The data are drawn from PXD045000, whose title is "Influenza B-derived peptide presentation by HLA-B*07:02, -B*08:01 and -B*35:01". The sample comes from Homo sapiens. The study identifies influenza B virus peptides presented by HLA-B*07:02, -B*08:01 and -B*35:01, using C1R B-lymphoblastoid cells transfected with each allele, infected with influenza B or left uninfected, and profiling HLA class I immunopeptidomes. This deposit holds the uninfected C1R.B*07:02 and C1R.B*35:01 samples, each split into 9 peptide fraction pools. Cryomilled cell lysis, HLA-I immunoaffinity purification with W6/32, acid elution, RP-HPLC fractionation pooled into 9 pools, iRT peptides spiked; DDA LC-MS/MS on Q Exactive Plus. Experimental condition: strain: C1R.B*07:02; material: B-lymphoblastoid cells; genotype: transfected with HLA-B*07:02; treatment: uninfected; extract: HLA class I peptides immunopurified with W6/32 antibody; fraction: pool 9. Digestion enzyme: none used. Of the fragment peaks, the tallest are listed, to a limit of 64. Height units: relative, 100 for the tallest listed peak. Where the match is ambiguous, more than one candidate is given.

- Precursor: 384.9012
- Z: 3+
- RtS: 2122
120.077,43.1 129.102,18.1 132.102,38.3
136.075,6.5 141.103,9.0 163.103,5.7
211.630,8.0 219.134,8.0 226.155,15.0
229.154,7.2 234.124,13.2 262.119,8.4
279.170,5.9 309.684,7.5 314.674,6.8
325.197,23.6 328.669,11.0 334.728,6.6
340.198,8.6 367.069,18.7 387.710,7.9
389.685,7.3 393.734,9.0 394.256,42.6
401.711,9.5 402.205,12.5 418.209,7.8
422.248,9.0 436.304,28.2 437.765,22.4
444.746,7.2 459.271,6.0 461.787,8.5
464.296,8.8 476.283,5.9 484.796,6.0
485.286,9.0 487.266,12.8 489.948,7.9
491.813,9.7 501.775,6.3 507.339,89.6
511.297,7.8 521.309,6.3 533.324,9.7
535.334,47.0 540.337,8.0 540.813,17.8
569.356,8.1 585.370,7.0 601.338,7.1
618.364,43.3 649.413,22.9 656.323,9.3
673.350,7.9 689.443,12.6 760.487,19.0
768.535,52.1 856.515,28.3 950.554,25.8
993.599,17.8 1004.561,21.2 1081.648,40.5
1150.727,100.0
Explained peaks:
507.339 a5
535.334 b5
618.364 y5
394.256 a4
1081.648 y9
132.102 y1
856.515 b8-18
325.197 b3
437.765 b8^2
1004.561 b9-17
760.487 b7
487.266 int. PKNF
689.443 int. PRPLPK
422.248 b4
141.103 a2
464.296 int. PRPL
340.198 int. PKN
211.630 b4^2
511.297 b9^2
309.684 y5^2
601.338 y5-17
521.309 y4
279.170 y2
163.103 b3^2
Match: APRPLPKNFL
Probability correct: 0.99
Competing matches: -
Modified residues: none | Elemental formula: C55H89N15O12 | Calculated monoisotopic mass: 1151.6815 Da | Precursor error: +0.2 ppm | Observed mass: 1151.682 Da | Order taken from the database: P2-R3